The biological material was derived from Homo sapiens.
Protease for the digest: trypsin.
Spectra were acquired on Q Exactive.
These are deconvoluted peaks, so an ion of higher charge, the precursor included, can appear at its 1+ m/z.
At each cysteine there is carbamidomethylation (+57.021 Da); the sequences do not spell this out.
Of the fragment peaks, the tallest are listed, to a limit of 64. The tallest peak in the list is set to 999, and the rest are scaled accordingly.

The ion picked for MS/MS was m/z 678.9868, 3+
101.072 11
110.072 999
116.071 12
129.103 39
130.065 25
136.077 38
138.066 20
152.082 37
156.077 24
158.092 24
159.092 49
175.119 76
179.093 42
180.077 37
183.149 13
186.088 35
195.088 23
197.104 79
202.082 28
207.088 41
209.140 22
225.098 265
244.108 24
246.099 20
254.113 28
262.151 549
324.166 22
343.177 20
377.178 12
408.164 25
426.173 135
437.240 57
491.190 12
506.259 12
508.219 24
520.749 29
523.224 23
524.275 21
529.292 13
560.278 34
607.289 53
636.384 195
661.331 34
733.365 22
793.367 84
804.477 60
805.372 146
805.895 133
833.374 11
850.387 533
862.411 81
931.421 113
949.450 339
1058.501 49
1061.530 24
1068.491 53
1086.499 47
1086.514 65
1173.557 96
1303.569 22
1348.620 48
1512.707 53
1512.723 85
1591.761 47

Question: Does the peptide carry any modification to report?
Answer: The answer is no.

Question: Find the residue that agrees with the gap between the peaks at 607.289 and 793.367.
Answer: The interval measures 186.078 and matches tryptophan (W), residue mass 186.079.

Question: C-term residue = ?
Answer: That is arginine (R).

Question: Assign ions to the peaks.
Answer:
| m/z | ion |
|---|---|
| 175.119 | y1 |
| 262.151 | y2 |
| 377.178 | y3 |
| 508.219 | y4 |
| 607.289 | y5 |
| 793.367 | y6 |
| 850.387 | y7 |
| 1086.514 | y9 |
| 1173.557 | y10 |
| 1512.723 | y13 |
| 225.098 | b2 |
| 426.173 | b4 |
| 523.224 | b5 |
| 733.365 | b7 |
| 862.411 | b8 |
| 949.450 | b9 |
| 1086.499 | b10 |
| 158.092 | y1-NH3 |
| 491.190 | y4-NH3 |
| 246.099 | y4-NH3++ |
| 1591.761 | y14-H2O |
| 207.088 | b2-H2O |
| 408.164 | b4-H2O |
| 931.421 | b9-H2O |
| 1068.491 | b10-H2O |
| 197.104 | a2 |
| 1058.501 | a10 |
| 202.082 | int SN |
| 244.108 | int GW |
| 324.166 | int SHV |
| 343.177 | int VGW |
| 437.240 | int PPLE |
| 524.275 | int PPLES |
| 661.331 | int PPLESH |
| 110.072 | imm. H |
| 159.092 | imm. W |

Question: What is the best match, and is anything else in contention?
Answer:
* HSSNPPLESHVGWVMDSR 99%

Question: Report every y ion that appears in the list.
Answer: y1, y2, y3, y4, y5, y6, y7, y9, y10 and y13.